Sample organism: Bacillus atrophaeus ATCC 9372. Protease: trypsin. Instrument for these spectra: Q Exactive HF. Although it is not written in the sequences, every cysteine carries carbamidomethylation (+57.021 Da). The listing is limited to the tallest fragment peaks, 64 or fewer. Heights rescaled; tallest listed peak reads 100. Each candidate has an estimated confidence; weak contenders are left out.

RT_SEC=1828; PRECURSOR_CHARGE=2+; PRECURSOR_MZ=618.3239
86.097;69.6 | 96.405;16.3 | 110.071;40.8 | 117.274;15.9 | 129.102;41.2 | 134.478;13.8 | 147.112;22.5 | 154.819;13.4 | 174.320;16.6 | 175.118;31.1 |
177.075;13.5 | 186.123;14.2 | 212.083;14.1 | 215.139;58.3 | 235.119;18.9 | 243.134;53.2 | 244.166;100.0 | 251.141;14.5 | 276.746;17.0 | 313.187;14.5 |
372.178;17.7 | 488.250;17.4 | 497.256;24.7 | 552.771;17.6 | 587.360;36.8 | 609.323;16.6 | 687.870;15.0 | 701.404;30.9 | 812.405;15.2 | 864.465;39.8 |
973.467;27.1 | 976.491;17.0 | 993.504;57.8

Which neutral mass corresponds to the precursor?
1234.633 Da = 2 × (m/z − 1.00728).

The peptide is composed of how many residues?
Residue count: 10.

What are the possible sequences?
LEEYNGNLKR
Certainty: near certain, 99%

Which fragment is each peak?
86.097 [imm(L/I)], 175.118 [y1], 215.139 [a2], 243.134 [b2], 372.178 [b3], 488.250 [y8-H2O++], 497.256 [y8++], 552.771 [y9-H2O++], 587.360 [y5], 701.404 [y6], 864.465 [y7], 976.491 [y8-NH3], 993.504 [y8]

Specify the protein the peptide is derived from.
ATP-dependent protease subunit HslV (hslV, A0ABM5LWG7), residues 71 to 80.